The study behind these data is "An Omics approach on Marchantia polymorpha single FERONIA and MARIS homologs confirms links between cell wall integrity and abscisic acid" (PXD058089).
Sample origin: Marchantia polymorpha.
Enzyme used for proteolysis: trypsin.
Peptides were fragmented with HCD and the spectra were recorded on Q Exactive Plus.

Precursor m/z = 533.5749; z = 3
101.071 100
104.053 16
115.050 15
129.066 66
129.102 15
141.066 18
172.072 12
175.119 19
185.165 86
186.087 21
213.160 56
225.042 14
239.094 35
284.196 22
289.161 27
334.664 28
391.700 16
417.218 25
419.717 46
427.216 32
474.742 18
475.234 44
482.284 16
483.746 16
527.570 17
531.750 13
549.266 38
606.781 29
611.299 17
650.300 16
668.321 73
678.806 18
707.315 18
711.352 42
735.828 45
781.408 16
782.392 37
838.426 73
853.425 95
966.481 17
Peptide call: GAGGGSDMQGLGGHQGGR (99%)
Modified residues: none; Molecular formula: C61H99N25O24S; Calculated monoisotopic mass: 1597.7016 Da; Error: +0.8 ppm; Share of listed intensity explained: 61%; Source protein: SS18 N-terminal domain-containing protein (AXG93_4118s1100, A0A176W0V8); Protein positions: 189-206; Precursor neutral mass: 1597.703 Da
Annotated peaks:
101.071 100 a2+
104.053 16 Imm-M
115.050 15 int GG
129.066 66 b2+
129.102 15 ?
141.066 18 ?
172.072 12 int GGG
175.119 19 y1+
185.165 86 ?
186.087 21 b3+
213.160 56 ?
225.042 14 ?
239.094 35 ?
284.196 22 ?
289.161 27 y3+
334.664 28 y7++
391.700 16 ?
417.218 25 y4+
419.717 46 y9++
427.216 32 ?
474.742 18 ?
475.234 44 y10-NH3++
482.284 16 ?
483.746 16 y10++
527.570 17 precursor-H2O+++
531.750 13 ?
549.266 38 y11++
606.781 29 y12++
611.299 17 y6+
650.300 16 y13++
668.321 73 y7+
678.806 18 y14++
707.315 18 y15++
711.352 42 ?
735.828 45 y16++
781.408 16 y8+
782.392 37 ?
838.426 73 y9+
853.425 95 ?
966.481 17 y10+
Looks chimeric with: LVAAGGDGHLR/2 at m/z 533.29, with b2+ 213.160, b3+ 284.196, y4+ 482.284, y7+ 711.352, y8+ 782.392, y9+ 853.425